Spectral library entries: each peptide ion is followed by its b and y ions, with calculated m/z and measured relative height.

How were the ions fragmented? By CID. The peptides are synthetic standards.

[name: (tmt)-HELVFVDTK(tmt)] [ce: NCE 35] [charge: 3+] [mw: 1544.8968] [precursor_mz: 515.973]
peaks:
248.639 (rel. 1.0) [b2 2+] / 296.679 (rel. 1.0) [y3 2+] / 305.182 (rel. 6.0) [b3 2+] / 346.213 (rel. 6.0) [y4 2+] / 354.716 (rel. 19.0) [b4 2+] / 376.276 (rel. 25.0) [y1] / 419.747 (rel. 18.0) [y5 2+] / 428.250 (rel. 72.0) [b5 2+] / 469.281 (rel. 2.0) [y6 2+] / 477.323 (rel. 100.0) [y2]
496.272 (rel. 2.0) [b2] / 535.298 (rel. 58.0) [b7 2+] / 585.821 (rel. 37.0) [b8 2+] / 592.350 (rel. 75.0) [y3] / 609.356 (rel. 8.0) [b3] / 691.419 (rel. 17.0) [y4] / 708.424 (rel. 30.0) [b4] / 838.487 (rel. 6.0) [y5] / 855.493 (rel. 17.0) [b5] / 954.561 (rel. 2.0) [b6]
//

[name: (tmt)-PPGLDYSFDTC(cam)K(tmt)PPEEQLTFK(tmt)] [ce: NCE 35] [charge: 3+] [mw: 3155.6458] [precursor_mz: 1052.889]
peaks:
376.276 (rel. 19.0) [y1] / 424.276 (rel. 1.0) [b2] / 433.271 (rel. 1.0) [y5 2+] / 497.792 (rel. 3.0) [y6 2+] / 523.344 (rel. 12.0) [y2] / 594.381 (rel. 2.0) [b4] / 624.392 (rel. 13.0) [y3] / 659.366 (rel. 21.0) [y9 2+] / 709.408 (rel. 37.0) [b5] / 737.476 (rel. 7.0) [y4]
837.995 (rel. 5.0) [y10 2+] / 865.534 (rel. 9.0) [y5] / 872.472 (rel. 7.0) [b6] / 920.471 (rel. 64.0) [b12 2+] / 959.504 (rel. 5.0) [b7] / 968.534 (rel. 100.0) [y12 2+] / 968.998 (rel. 39.0) [b13 2+] / 994.577 (rel. 15.0) [y6] / 1017.524 (rel. 23.0) [b14 2+] / 1026.048 (rel. 34.0) [y13 2+]
1082.045 (rel. 6.0) [b15 2+] / 1099.582 (rel. 1.0) [y14 2+] / 1106.572 (rel. 5.0) [b8] / 1123.620 (rel. 3.0) [y7] / 1143.098 (rel. 5.0) [y15 2+] / 1146.567 (rel. 3.0) [b16 2+] / 1210.596 (rel. 6.0) [b17 2+] / 1220.672 (rel. 14.0) [y8] / 1221.599 (rel. 41.0) [b9] / 1224.630 (rel. 60.0) [y16 2+]
1267.138 (rel. 10.0) [b18 2+] / 1282.143 (rel. 7.0) [y17 2+] / 1317.725 (rel. 41.0) [y9] / 1322.647 (rel. 7.0) [b10] / 1367.196 (rel. 8.0) [y19 2+] / 1391.196 (rel. 10.0) [b20 2+] / 1415.722 (rel. 27.0) [y20 2+] / 1482.677 (rel. 11.0) [b11] / 1674.983 (rel. 3.0) [y10] / 1839.935 (rel. 4.0) [b12]
1936.061 (rel. 3.0) [y12] / 1936.988 (rel. 4.0) [b13]
//

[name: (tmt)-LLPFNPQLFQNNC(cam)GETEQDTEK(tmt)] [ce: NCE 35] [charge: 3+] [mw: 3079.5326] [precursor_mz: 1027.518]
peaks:
343.254 (rel. 22.4) [b1] / 376.276 (rel. 53.1) [y1] / 425.229 (rel. 3.1) [y5 2+] / 456.338 (rel. 54.1) [b2] / 505.318 (rel. 21.4) [y2] / 540.275 (rel. 3.1) [y7 2+] / 553.391 (rel. 3.1) [b3] / 606.366 (rel. 24.5) [y3] / 633.307 (rel. 2.0) [y9 2+] / 700.460 (rel. 25.5) [b4]
713.322 (rel. 15.3) [y10 2+] / 721.393 (rel. 38.8) [y4] / 770.343 (rel. 26.5) [y11 2+] / 814.502 (rel. 100.0) [b5] / 827.365 (rel. 28.6) [y12 2+] / 849.452 (rel. 42.8) [y5] / 891.394 (rel. 36.7) [y13 2+] / 911.555 (rel. 13.3) [b6] / 964.928 (rel. 40.8) [y14 2+] / 978.494 (rel. 37.7) [y6]
1039.614 (rel. 28.6) [b7] / 1079.542 (rel. 53.1) [y7] / 1085.500 (rel. 2.0) [y16 2+] / 1134.026 (rel. 68.4) [y17 2+] / 1152.698 (rel. 68.4) [b8] / 1191.047 (rel. 15.3) [y18 2+] / 1208.584 (rel. 11.2) [y8] / 1264.582 (rel. 3.1) [y19 2+] / 1265.606 (rel. 39.8) [y9] / 1299.766 (rel. 50.0) [b9]
1313.108 (rel. 26.5) [y20 2+] / 1369.650 (rel. 12.2) [y21 2+] / 1425.636 (rel. 19.4) [y10] / 1427.825 (rel. 34.7) [b10] / 1539.679 (rel. 12.2) [y11] / 1541.868 (rel. 17.3) [b11] / 1653.722 (rel. 8.2) [y12] / 1655.911 (rel. 8.2) [b12] / 1781.781 (rel. 2.0) [y13] / 1928.849 (rel. 2.0) [y14]
//

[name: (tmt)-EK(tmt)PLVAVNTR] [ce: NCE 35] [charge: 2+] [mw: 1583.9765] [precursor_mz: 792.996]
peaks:
276.167 (rel. 3.0) [y2] / 359.213 (rel. 13.0) [b1] / 390.210 (rel. 5.0) [y3] / 489.278 (rel. 6.0) [y4] / 513.342 (rel. 34.0) [b5 2+] / 548.860 (rel. 71.0) [b6 2+] / 560.315 (rel. 21.0) [y5] / 598.394 (rel. 24.0) [b7 2+] / 613.893 (rel. 100.0) [y9 2+] / 655.416 (rel. 58.0) [b8 2+]
659.383 (rel. 14.0) [y6] / 705.940 (rel. 34.0) [b9 2+] / 716.471 (rel. 83.0) [b2] / 772.468 (rel. 17.0) [y7] / 813.523 (rel. 4.0) [b3] / 869.520 (rel. 90.0) [y8] / 926.608 (rel. 16.0) [b4] / 1025.676 (rel. 26.0) [b5] / 1096.713 (rel. 22.0) [b6] / 1195.781 (rel. 22.0) [b7]
1226.778 (rel. 22.0) [y9] / 1309.824 (rel. 9.0) [b8] / 1410.872 (rel. 17.0) [b9]
//

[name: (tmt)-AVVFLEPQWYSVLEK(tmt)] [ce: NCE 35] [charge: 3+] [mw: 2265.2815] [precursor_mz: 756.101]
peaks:
376.276 (rel. 51.9) [y1] / 484.287 (rel. 1.9) [y6 2+] / 499.344 (rel. 5.8) [b3] / 505.318 (rel. 86.6) [y2] / 577.326 (rel. 3.8) [y7 2+] / 618.402 (rel. 100.0) [y3] / 641.356 (rel. 3.8) [y8 2+] / 646.413 (rel. 9.6) [b4] / 689.882 (rel. 42.3) [y9 2+] / 717.471 (rel. 13.5) [y4]
759.497 (rel. 3.8) [b5] / 804.503 (rel. 23.1) [y5] / 888.539 (rel. 51.9) [b6] / 967.566 (rel. 7.7) [y6] / 985.592 (rel. 1.9) [b7] / 1113.651 (rel. 11.5) [b8] / 1153.646 (rel. 1.9) [y7] / 1299.730 (rel. 3.8) [b9] / 1378.757 (rel. 1.9) [y9] / 1462.793 (rel. 1.9) [b10]
//

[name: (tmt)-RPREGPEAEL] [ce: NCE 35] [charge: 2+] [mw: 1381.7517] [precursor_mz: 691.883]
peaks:
386.271 (rel. 22.0) [b1] / 413.248 (rel. 4.0) [b5 2+] / 461.224 (rel. 8.0) [y4] / 483.324 (rel. 2.0) [b2] / 526.296 (rel. 94.0) [b7 2+] / 558.277 (rel. 5.0) [y5] / 561.815 (rel. 26.0) [b8 2+] / 615.298 (rel. 8.0) [y6] / 626.336 (rel. 100.0) [b9 2+] / 639.425 (rel. 22.0) [b3]
744.341 (rel. 3.0) [y7] / 768.468 (rel. 5.0) [b4] / 825.489 (rel. 3.0) [b5] / 900.442 (rel. 2.0) [y8] / 997.495 (rel. 68.0) [y9]
//

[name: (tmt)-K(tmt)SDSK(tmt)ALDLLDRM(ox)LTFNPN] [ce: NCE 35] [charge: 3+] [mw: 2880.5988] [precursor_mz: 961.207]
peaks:
395.247 (rel. 3.7) [b3 2+] / 587.428 (rel. 3.7) [b1] / 617.392 (rel. 3.7) [b5 2+] / 652.911 (rel. 3.7) [b6 2+] / 709.453 (rel. 11.1) [b7 2+] / 766.966 (rel. 100.0) [b8 2+] / 789.487 (rel. 48.2) [b3] / 823.508 (rel. 11.1) [b9 2+] / 852.392 (rel. 3.7) [y7] / 880.050 (rel. 22.2) [b10 2+]
937.564 (rel. 81.5) [b11 2+] / 1008.493 (rel. 14.8) [y8] / 1015.614 (rel. 22.2) [b12 2+] / 1047.067 (rel. 11.1) [y16 2+] / 1089.132 (rel. 3.7) [b13 2+] / 1145.674 (rel. 11.1) [b14 2+] / 1196.198 (rel. 7.4) [b15 2+] / 1269.732 (rel. 25.9) [b16 2+] / 1326.754 (rel. 59.3) [b17 2+] / 1349.688 (rel. 14.8) [y11]
1532.925 (rel. 3.7) [b8]
//

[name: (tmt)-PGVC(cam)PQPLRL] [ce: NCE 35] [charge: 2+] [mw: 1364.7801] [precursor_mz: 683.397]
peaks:
288.203 (rel. 2.0) [y2] / 327.223 (rel. 1.0) [b1] / 384.244 (rel. 18.0) [b2] / 401.287 (rel. 1.0) [y3] / 483.313 (rel. 38.0) [b3] / 498.340 (rel. 19.0) [y4] / 520.289 (rel. 100.0) [y9 2+] / 617.850 (rel. 43.0) [b9 2+] / 626.398 (rel. 4.0) [y5] / 643.344 (rel. 53.0) [b4]
723.451 (rel. 31.0) [y6] / 740.396 (rel. 1.0) [b5] / 868.455 (rel. 66.0) [b6] / 883.482 (rel. 34.0) [y7] / 982.550 (rel. 7.0) [y8] / 1039.572 (rel. 44.0) [y9] / 1078.592 (rel. 10.0) [b8]
//